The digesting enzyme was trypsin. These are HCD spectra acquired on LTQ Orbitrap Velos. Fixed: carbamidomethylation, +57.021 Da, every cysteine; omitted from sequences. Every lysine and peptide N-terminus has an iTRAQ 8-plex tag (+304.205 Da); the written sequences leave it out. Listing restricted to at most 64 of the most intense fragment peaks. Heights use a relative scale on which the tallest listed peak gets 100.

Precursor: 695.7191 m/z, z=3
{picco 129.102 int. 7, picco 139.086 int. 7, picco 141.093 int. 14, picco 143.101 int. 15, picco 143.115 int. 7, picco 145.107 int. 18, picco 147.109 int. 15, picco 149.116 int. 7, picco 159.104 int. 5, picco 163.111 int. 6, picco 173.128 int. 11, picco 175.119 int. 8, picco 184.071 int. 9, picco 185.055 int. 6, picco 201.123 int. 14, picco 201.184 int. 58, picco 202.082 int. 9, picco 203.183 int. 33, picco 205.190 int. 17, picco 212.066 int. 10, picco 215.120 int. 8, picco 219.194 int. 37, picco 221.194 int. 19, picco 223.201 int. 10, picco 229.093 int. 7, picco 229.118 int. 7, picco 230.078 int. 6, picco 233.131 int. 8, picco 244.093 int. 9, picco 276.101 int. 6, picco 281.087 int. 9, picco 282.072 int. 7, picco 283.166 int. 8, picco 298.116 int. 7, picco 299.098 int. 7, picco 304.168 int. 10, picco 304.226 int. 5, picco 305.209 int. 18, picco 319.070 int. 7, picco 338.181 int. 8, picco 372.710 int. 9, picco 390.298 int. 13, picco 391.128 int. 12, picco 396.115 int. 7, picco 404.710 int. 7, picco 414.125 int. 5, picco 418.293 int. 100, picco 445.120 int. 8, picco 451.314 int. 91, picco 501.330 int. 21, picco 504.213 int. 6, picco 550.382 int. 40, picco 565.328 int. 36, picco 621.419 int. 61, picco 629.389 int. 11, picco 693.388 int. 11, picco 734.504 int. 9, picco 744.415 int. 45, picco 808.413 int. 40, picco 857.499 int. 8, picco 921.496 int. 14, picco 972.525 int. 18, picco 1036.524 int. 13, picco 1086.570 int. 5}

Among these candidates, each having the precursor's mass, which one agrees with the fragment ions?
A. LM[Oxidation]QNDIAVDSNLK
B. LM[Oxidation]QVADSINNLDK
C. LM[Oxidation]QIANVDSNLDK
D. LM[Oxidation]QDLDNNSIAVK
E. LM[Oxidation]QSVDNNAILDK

Choice D, LM[Oxidation]QDLDNNSIAVK. Ion types: b and y; matched: 4 for A, 4 for B, 4 for C, 10 for D and 4 for E.

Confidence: very high
Ion assignments: 173.128 SI-28 internal | 184.071 NS-18 internal | 201.123 SI internal | 202.082 NS internal | 229.093 NN internal | 229.118 DL internal | 230.078 DN internal | 244.093 QD internal | 276.101 M[Oxidation]Q internal | 305.209 cleaved tag | 390.298 a1 | 391.128 M[Oxidation]QD internal | 418.293 b1 | 451.314 y1 | 501.330 b2-64 | 504.213 M[Oxidation]QDL internal | 550.382 y2 | 565.328 b2 | 621.419 y3 | 629.389 b3-64 | 693.388 b3 | 734.504 y4 | 744.415 b4-64 | 808.413 b4 | 857.499 b5-64 | 921.496 b5 | 972.525 b6-64 | 1036.524 b6 | 1086.570 b7-64